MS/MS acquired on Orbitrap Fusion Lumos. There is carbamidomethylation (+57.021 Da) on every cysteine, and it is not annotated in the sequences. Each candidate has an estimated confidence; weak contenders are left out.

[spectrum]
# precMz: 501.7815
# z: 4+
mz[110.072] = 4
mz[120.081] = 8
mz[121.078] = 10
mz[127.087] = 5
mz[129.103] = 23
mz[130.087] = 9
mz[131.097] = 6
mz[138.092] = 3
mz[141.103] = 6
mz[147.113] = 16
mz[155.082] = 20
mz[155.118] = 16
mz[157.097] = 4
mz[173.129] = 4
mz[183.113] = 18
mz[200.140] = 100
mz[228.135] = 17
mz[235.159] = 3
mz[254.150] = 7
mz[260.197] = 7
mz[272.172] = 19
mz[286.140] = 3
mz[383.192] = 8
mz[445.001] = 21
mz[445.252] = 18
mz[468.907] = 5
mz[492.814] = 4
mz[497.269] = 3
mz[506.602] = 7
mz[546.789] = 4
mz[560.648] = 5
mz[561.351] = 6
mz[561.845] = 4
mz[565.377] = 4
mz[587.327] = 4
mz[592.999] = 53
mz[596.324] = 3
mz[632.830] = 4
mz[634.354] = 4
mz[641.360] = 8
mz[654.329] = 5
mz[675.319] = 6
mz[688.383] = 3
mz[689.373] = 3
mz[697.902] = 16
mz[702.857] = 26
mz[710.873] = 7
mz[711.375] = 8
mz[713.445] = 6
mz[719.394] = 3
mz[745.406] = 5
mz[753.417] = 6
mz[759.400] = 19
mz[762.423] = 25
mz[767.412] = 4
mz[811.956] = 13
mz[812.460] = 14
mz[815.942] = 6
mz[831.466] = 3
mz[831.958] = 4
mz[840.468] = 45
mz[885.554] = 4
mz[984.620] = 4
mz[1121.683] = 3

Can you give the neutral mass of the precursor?
2003.097 Da, found by subtracting 1.00728 from the m/z and multiplying the difference by 4.

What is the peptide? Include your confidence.
NLPGVELCHVERLNLLK (99%)

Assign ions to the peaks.
a2 (200.140), y15^3+ (592.999), y14^2+ (840.468), b12^2+ (702.857), y12^2+ (762.423), y1-H2O (129.103), y15^4+ (445.001), int PG (155.082), b13^2+ (759.400), y15^4+ M+1 (445.252), b2 (228.135), y1 (147.113), y11^2+ (697.902), y13^2+ M+1 (812.460), y13^2+ (811.956), y1-NH3 (130.087), y10^2+ (641.360), int PGVE (383.192), int PGV (254.150), b13^3+ (506.602), y2 (260.197), y12-H2O^2+ (753.417), y14^3+ (560.648), b12^3+ (468.907), int PG-CO (127.087), y14-NH3^2+ (831.958), Imm-H (110.072), y8 (984.620), int GV (157.097), y7 (885.554), y8^2+ (492.814), y9 (1121.683), int GVE (286.140), y14-H2O^2+ (831.466)